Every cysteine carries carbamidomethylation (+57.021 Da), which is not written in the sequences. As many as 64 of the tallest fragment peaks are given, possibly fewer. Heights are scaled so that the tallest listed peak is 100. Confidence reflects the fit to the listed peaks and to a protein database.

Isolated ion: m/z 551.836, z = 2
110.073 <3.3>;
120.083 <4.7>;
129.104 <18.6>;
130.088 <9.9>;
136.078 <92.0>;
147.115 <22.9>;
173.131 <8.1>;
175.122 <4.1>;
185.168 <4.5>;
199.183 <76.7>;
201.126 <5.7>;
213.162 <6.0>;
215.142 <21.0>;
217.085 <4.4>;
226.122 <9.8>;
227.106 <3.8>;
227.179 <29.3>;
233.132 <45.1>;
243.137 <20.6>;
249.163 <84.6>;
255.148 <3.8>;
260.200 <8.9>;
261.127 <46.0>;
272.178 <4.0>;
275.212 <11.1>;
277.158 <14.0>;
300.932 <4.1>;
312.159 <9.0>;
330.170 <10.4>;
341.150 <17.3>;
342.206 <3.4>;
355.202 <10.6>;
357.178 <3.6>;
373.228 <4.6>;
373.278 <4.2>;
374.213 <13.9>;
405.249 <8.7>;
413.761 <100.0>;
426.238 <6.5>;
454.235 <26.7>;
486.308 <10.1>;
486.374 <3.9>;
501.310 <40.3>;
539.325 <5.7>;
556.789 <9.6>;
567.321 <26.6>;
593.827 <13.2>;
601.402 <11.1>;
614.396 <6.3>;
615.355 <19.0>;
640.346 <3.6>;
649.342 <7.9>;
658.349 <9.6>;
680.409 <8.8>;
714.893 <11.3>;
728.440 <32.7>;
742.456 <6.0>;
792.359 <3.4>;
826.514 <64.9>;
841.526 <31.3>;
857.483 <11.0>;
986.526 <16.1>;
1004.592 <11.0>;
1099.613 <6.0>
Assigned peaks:
147.115: y1 +K
260.200: y2 +I
486.374: y4 +II
601.402: y5 +D
826.514: y7 +PQ
413.761: y7 2+
277.158: b2 +YL
374.213: b3 +P
129.104: y1-H2O
130.088: y1-NH3
405.249: y7-NH3 2+
249.163: a2
341.150: int. PQD
342.206: int. DII
454.235: int. LPQD
567.321: int. PQDII
680.409: int. PQDIII
136.078: immonium Y
Match: YLPQDIIIK (prob. 99%)
Formula: C53H87N11O14
Intensity explained: 46%
Bonds covered: 6 of 8
Protein: tRNA pseudouridine synthase A (truA, A0A4R9CI54)
Residues: 83-91
Taxon: Carnobacterium divergens
Precursor neutral mass: 1101.657 Da
Residues whose order the peaks leave open: Y1-L2

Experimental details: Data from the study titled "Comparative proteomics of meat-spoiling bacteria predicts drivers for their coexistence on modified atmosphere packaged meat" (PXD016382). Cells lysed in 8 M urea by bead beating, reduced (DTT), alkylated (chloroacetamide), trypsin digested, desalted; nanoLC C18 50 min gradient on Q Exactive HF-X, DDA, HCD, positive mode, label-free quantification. Sample conditions: material: bacterial cells; medium: meat simulation medium; time: exponential growth phase. For digestion, trypsin was used. Measured on Q Exactive HF-X (HCD).